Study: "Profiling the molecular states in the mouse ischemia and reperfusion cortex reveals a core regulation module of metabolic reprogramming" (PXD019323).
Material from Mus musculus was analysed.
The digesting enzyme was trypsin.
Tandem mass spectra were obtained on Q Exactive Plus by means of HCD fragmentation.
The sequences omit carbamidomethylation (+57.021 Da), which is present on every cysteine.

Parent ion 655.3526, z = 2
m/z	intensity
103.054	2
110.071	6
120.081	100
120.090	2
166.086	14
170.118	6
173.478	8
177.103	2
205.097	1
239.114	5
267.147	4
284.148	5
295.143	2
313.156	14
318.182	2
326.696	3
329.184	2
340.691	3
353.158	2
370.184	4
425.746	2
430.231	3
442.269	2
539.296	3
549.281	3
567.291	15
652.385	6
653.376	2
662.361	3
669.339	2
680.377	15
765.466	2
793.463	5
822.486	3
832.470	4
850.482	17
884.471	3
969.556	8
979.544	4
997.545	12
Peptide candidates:
#1 HTGGK[hydroxyisobutyryl]ILGFFF: 90%
Modified residues: hydroxyisobutyrylation on K5
Elemental formula: C65H92N14O15
Calculated mass: 1308.6867 Da
Precursor mass error: +3.0 ppm
Matched intensity: 86%
Backbone bonds with an ion: 8 of 10
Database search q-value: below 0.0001
Protein match: Small ribosomal subunit protein uS8 (Rps15a, P62245)
Position in protein: 120-130
Protein's organism: Mus musculus
Residues whose order the peaks leave open: H1-T2
What each peak is:
103.054	2	unknown
110.071	6	H immonium
120.081	100	F immonium
120.090	2	unknown
166.086	14	y1
170.118	6	unknown
173.478	8	unknown
177.103	2	int. GF-CO
205.097	1	int. GF
239.114	5	b2
267.147	4	unknown
284.148	5	b5++
295.143	2	y2-H2O
313.156	14	y2
318.182	2	int. LGF
326.696	3	unknown
329.184	2	int. GGK[hydroxyisobutyryl]
340.691	3	b6++
353.158	2	b4
370.184	4	unknown
425.746	2	b8++
430.231	3	int. TGGK[hydroxyisobutyryl]
442.269	2	int. GGK[hydroxyisobutyryl]I
539.296	3	a5
549.281	3	b5-H2O
567.291	15	b5
652.385	6	unknown
653.376	2	unknown
662.361	3	b6-H2O
669.339	2	unknown
680.377	15	b6
765.466	2	a7
793.463	5	b7
822.486	3	a8
832.470	4	b8-H2O
850.482	17	b8
884.471	3	unknown
969.556	8	a9
979.544	4	b9-H2O
997.545	12	b9